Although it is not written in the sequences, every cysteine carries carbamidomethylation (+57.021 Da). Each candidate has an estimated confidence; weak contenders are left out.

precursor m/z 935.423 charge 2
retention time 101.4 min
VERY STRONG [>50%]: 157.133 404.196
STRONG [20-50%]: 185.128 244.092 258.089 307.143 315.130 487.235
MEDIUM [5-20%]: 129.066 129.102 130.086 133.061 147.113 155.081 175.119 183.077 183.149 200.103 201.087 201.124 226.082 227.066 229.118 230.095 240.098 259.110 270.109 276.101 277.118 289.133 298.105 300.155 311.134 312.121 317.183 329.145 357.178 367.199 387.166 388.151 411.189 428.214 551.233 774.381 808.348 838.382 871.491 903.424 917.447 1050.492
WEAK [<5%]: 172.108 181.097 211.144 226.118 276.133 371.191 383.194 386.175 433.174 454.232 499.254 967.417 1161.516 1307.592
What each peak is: 129.102 = y1-H2O; 130.086 = y1-NH3; 147.113 = y1; 157.133 = a2; 172.108 = int. QA-CO; 183.077 = int. AE-H2O; 185.128 = b2; 200.103 = int. QA; 201.087 = int. AE; 201.124 = int. SI; 229.118 = int. LD; 230.095 = int. PC-CO; 244.092 = int. DQ; 258.089 = int. PC; 259.110 = int. FE-H2O; 276.133 = int. QF; 277.118 = int. FE; 289.133 = y2-H2O; 300.155 = b3; 307.143 = y2; 311.134 = int. QAE-H2O; 315.130 = int. DQA; 329.145 = int. QAE; 357.178 = int. LDQ; 387.166 = y3-NH3; 404.196 = y3; 411.189 = b4-NH3; 428.214 = b4; 487.235 = y4-CH4SO; 499.254 = b5; 551.233 = y4; 774.381 = y7-CH4SO; 838.382 = y7; 903.424 = b8; 967.417 = y8; 1050.492 = y9-CH4SO; 1307.592 = y11-CH4SO
Plausible peptides:
- ALDQAEQFESSIM[+15.9949]PCK (confidence 99%)
Theoretical neutral mass: 1868.8285 Da | Bond coverage: 10 of 15 | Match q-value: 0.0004 | Order not shown by the fragments: A1-L2, E6-F8, S10-I12

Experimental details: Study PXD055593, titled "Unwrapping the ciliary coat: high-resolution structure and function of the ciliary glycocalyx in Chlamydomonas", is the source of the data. The sample material stems from Chlamydomonas reinhardtii. Recorded for this sample: strain: M32; genotype: wild type; material: isolated cilia. Peptides were produced with trypsin as the protease. The spectra come from Q Exactive HF, and fragmentation was by HCD.